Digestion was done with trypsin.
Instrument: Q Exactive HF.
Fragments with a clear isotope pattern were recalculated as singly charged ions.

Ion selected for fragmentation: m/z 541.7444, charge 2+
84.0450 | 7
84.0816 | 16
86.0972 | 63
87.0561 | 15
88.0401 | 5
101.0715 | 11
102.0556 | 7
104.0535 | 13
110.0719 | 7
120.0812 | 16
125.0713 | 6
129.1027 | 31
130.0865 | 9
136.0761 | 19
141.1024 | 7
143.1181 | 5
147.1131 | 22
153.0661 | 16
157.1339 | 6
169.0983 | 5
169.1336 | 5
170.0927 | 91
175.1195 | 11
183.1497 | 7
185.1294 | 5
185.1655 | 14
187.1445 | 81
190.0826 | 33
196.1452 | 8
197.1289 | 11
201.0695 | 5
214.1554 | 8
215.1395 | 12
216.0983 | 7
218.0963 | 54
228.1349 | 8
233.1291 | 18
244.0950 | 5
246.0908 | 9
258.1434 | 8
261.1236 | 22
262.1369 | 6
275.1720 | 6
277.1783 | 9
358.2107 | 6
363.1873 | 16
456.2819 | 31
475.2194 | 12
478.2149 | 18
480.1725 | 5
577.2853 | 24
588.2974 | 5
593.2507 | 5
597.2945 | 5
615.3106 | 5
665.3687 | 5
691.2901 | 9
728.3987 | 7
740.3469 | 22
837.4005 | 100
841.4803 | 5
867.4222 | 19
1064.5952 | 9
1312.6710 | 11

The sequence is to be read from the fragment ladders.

Precursor record: m/z 541.7444 | charge 2+ | neutral mass 1081.474 Da.

Series: y; read from: C-terminus; start: water plus a proton (19.018):
y1 147.1131: +128.0953 = K
y2 262.1369: +115.0238 = D
y3 363.1873: +101.0504 = T
y4 478.2149: +115.0276 = D
y5 577.2853: +99.0704 = V
y6 740.3469: +163.0616 = Y
y7 837.4005: +97.0536 = P
Gap between the last y ion and the whole peptide (MH+): 245.08 = tentatively M + N, order unknown

From these steps alone: [245.08]PYVDTDK.

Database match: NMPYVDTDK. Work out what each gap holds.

NM accounts for the 245.08 gap (calc. 245.083).
Whole peptide: calculated 1081.475 Da, measured 1081.474.

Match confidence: 0.99
Fragment matches: 84.0816 Imm-K-NH3 | 87.0561 a1 | 88.0401 Imm-D | 104.0535 Imm-M | 129.1027 y1-H2O | 130.0865 y1-NH3 | 136.0761 Imm-Y | 147.1131 y1 | 218.0963 a2 | 246.0908 b2 | 262.1369 y2 | 363.1873 y3 | 475.2194 internal PYVD | 478.2149 y4 | 577.2853 y5 | 691.2901 internal PYVDTD | 740.3469 y6 | 837.4005 y7